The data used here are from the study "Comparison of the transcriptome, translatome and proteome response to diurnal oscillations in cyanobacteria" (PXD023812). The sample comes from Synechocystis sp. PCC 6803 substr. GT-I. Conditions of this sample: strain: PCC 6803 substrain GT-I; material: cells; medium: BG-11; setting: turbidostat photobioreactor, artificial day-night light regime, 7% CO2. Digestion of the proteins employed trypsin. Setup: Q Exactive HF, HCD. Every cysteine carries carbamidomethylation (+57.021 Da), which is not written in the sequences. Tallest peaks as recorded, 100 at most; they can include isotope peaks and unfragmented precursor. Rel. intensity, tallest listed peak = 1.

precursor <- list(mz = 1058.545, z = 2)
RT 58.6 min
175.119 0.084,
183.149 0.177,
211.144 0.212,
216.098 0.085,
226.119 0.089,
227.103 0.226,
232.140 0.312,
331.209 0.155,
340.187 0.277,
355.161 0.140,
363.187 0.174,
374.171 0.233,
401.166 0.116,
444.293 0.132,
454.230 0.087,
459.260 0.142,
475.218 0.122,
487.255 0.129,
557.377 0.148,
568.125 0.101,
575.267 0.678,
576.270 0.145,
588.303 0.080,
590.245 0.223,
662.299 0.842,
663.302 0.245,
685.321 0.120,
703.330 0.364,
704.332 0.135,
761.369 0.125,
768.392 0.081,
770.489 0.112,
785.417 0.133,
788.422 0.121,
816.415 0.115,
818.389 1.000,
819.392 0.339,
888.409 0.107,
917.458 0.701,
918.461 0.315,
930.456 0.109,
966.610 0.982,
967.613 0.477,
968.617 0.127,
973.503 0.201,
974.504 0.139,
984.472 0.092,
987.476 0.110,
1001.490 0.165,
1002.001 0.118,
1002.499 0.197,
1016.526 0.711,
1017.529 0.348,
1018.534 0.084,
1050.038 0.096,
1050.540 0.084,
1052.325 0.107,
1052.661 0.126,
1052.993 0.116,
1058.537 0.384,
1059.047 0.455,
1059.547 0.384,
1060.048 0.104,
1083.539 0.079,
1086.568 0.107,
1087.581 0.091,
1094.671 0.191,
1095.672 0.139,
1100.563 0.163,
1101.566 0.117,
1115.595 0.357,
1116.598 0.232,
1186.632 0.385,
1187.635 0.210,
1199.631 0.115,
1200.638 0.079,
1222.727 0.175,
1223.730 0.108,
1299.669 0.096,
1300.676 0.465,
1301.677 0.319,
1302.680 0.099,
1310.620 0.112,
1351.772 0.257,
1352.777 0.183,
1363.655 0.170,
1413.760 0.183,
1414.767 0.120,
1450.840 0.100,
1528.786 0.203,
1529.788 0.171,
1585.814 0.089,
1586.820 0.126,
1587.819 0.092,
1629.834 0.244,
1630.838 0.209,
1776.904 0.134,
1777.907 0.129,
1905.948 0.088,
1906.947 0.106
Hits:
#1 LPEFTDLNAVVVGVSPDSEK: 99%
Mods: none
Chemical formula: C94H150N22O33
Calculated mass: 2115.0736 Da
Matched intensity: 65%
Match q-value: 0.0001
Precursor neutral mass: 2115.075 Da
Peak labels: 183.149 is a2, 211.144 is b2, 227.103 is int PE, 340.187 is b3, 363.187 is y3, 374.171 is int PEF, 459.260 is a4, 475.218 is int PEFT, 487.255 is b4, 575.267 is y5, 576.270 is y5 iso1, 588.303 is b5, 590.245 is int PEFTD, 662.299 is y6, 663.302 is y6 iso1, 685.321 is b6-18, 703.330 is b6, 704.332 is b6 iso1, 761.369 is y7, 788.422 is a7, 816.415 is b7, 818.389 is y8, 819.392 is y8 iso1, 917.458 is y9, 918.461 is y9 iso1, 930.456 is b8, 973.503 is a9, 974.504 is a9 iso1, 984.472 is b9-17, 1001.490 is b9, 1002.499 is b9 iso1, 1016.526 is y10, 1017.529 is y10 iso1, 1018.534 is y10 iso2, 1050.038 is precursor-17(2+), 1050.540 is precursor-17(2+) iso1, 1083.539 is b10-17, 1100.563 is b10, 1101.566 is b10 iso1, 1115.595 is y11, 1116.598 is y11 iso1, 1186.632 is y12, 1187.635 is y12 iso1, 1199.631 is b11, 1200.638 is b11 iso1, 1300.676 is y13, 1301.677 is y13 iso1, 1302.680 is y13 iso2, 1413.760 is y14, 1414.767 is y14 iso1, 1528.786 is y15, 1529.788 is y15 iso1, 1629.834 is y16, 1630.838 is y16 iso1, 1776.904 is y17, 1777.907 is y17 iso1, 1905.948 is y18, 1906.947 is y18 iso1